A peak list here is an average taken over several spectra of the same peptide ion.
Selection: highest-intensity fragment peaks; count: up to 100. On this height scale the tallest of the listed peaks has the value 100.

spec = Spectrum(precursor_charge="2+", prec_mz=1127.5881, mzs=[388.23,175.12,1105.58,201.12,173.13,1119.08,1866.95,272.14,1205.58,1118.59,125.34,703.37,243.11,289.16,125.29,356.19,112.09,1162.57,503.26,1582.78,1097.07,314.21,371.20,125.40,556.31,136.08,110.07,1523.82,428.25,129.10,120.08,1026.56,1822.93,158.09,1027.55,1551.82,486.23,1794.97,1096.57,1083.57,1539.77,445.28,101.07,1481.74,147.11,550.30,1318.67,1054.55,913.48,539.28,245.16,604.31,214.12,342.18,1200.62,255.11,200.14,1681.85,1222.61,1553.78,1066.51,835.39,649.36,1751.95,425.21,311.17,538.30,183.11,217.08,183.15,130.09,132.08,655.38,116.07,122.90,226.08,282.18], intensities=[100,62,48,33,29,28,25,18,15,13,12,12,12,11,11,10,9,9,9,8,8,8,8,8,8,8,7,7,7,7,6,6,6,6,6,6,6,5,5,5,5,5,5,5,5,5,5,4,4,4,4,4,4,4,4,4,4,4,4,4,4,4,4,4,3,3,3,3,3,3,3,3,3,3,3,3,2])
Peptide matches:
* TVINQVTYLPIASEVTDVNR plus a sodium ion in place of a proton (+21.982 Da), site not determined	99%
Assignments: 101.07 = immonium Q | 112.09 = immonium R-NH3 | 136.08 = immonium Y | 158.09 = y1-NH3 | 173.13 = a2 | 175.12 = y1 | 183.11 = b2-H2O | 201.12 = b2 | 214.12 = int(VN) | 217.08 = int(TD) | 243.11 = int(NQ) | 272.14 = y2-NH3 | 282.18 = int(PIA) | 289.16 = y2 | 314.21 = b3 | 342.18 = int(NQV) | 356.19 = int(INQ) | 371.20 = y3-NH3 | 388.23 = y3 | 428.25 = b4 | 486.23 = y4-NH3 | 503.26 = y4 | 538.30 = b5-H2O | 539.28 = b5-NH3 | 556.31 = b5 | 604.31 = y5 | 655.38 = b6 | 703.37 = y6 | 1118.59 = parent-H2O^2+ | 1119.08 = parent-NH3^2+ | 1205.58 = y11-NH3 | 1222.61 = y11 | 1318.67 = y12-NH3 | 1481.74 = y13-NH3 | 1523.82 = a14 | 1551.82 = b14 | 1582.78 = y14-NH3 | 1681.85 = y15-NH3 | 1866.95 = b17

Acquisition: Derived from Escherichia coli. Which fragmentation method? HCD.